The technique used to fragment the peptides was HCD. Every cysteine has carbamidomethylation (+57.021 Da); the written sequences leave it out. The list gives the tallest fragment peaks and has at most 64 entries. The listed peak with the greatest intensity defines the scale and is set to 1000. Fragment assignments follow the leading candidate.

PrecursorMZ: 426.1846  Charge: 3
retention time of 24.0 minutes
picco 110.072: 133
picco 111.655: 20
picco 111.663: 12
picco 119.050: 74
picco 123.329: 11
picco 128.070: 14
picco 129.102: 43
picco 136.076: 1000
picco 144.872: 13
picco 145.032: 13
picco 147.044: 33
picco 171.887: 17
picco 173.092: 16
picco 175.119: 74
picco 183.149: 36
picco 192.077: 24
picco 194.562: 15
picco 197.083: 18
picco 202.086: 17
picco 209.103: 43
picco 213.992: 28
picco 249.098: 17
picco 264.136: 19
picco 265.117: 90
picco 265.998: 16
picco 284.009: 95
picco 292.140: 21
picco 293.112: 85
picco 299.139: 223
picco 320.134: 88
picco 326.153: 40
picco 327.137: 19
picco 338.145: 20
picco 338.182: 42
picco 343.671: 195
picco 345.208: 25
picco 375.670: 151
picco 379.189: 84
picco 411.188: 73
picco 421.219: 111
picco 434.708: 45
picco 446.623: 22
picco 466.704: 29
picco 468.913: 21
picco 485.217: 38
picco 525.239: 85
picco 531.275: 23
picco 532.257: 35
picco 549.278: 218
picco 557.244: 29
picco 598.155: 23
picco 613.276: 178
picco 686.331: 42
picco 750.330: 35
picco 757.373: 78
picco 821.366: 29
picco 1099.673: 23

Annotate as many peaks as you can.
immonium H at 110.072; immonium Y at 136.076; y1 at 175.119; AH internal at 209.103; YE-CO internal at 265.117; YE internal at 293.112; a2 at 299.139; EAH-H2O internal at 320.134; b2 at 327.137; EAH internal at 338.145; y2 at 338.182; y5-CH4SO²⁺ at 343.671; y5²⁺ at 375.670; y6-CH4SO²⁺ at 379.189; y6²⁺ at 411.188; y3-CH4SO at 421.219; y7-H2O²⁺ at 466.704; y3 at 485.217; y8-CH4SO²⁺ at 525.239; y4-CH4SO at 549.278; y8²⁺ at 557.244; y4 at 613.276; y5-CH4SO at 686.331; y5 at 750.330; y6-CH4SO at 757.373; y6 at 821.366

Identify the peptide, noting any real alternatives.
* YYEAHQM(+15.99)YR, very high, 99%

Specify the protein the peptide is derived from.
Golgi to ER traffic protein 4 homolog (GET4, Q7L5D6), residues 39 to 47.

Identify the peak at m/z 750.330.
The signal at m/z 750.330 is annotated y5: the last 5 residues (HQMYR), charge 1+.

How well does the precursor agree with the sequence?
The error is -1.8 ppm relative to the theoretical m/z of 426.1854.

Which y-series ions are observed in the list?
y1, y2, y3, y4, y5, y6 and y8.